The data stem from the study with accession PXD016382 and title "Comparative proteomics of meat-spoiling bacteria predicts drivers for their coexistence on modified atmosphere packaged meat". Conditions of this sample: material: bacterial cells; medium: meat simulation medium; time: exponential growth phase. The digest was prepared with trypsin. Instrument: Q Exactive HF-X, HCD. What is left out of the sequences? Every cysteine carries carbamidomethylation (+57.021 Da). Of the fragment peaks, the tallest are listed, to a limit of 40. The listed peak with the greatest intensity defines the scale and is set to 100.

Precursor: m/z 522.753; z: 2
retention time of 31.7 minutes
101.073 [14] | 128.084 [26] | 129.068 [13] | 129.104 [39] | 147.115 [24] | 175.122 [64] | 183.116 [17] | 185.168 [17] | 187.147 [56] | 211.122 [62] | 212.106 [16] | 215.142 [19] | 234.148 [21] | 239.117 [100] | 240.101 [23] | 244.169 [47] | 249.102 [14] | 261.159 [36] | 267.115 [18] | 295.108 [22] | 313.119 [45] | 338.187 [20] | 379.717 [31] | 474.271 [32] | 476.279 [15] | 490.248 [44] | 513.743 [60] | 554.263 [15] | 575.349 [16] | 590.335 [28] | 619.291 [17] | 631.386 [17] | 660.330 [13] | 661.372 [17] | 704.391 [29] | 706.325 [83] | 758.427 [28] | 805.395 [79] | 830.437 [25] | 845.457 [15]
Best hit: (-17.03)-QQVSEWER (90%)
Formula: C45H65N13O16 | Bonds covered: 5 of 7 | Precursor neutral mass: 1043.491 Da
Annotated peaks: 175.122 is y1 | 490.248 is y3 | 619.291 is y4 | 706.325 is y5 | 805.395 is y6 | 240.101 is b2 | 212.106 is a2 | 513.743 is prec-H2O++ | 101.073 is imm(Q)
Probably co-isolated: LSSPATLNSR/2 at m/z 523.29, with 590.335 is y5 | 661.372 is y6 | 758.427 is y7 | 845.457 is y8